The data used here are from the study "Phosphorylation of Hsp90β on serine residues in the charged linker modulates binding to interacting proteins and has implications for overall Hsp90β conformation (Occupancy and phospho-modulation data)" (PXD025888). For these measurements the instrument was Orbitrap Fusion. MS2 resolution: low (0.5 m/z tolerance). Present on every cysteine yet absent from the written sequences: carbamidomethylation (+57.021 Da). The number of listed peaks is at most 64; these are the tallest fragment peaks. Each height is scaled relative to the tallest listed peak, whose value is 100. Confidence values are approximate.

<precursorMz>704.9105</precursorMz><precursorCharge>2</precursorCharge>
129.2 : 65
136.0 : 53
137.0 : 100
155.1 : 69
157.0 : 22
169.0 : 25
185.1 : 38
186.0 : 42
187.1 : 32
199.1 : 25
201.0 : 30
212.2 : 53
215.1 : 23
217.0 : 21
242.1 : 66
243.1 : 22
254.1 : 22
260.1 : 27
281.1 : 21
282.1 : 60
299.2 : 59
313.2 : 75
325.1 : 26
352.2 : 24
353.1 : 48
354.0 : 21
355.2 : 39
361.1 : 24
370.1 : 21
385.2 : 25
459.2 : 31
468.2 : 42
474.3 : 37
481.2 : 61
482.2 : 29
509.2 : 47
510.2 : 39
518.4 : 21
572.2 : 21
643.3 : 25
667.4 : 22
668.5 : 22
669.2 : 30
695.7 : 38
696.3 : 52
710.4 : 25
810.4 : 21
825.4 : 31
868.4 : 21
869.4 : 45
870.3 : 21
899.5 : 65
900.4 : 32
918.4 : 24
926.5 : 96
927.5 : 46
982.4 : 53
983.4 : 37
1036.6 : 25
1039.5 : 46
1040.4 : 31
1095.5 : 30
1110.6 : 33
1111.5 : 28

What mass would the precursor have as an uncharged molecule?
First m/z − 1.00728, then × 2: 1407.806 Da.

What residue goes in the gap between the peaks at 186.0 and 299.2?
The gap equals 113.2 and corresponds to leucine or isoleucine (L/I), which has a residue mass of 113.1.

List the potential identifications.
QGLAITDEILLSK[+8.0142] - 0.99

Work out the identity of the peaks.
y(1) 155.1; y(2) 242.1; y(3) 355.2; y(4) 468.2; y(6) 710.4; y(7) 825.4; y(8) 926.5; y(9) 1039.5; y(10) 1110.6; b(2) 186.0; b(3) 299.2; b(4) 370.1; y(1)-18 137.0; b(2)-17 169.0; b(3)-18 281.1; b(3)-17 282.1; b(4)-18 352.2; b(4)-17 353.1; b(8)-18 810.4; b(10)-18 1036.6; precursor-18(2+) 695.7; y(8) 13C 927.5; y(9) 13C 1040.4; y(10) 13C 1111.5

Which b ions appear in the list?
b2, b3 and b4.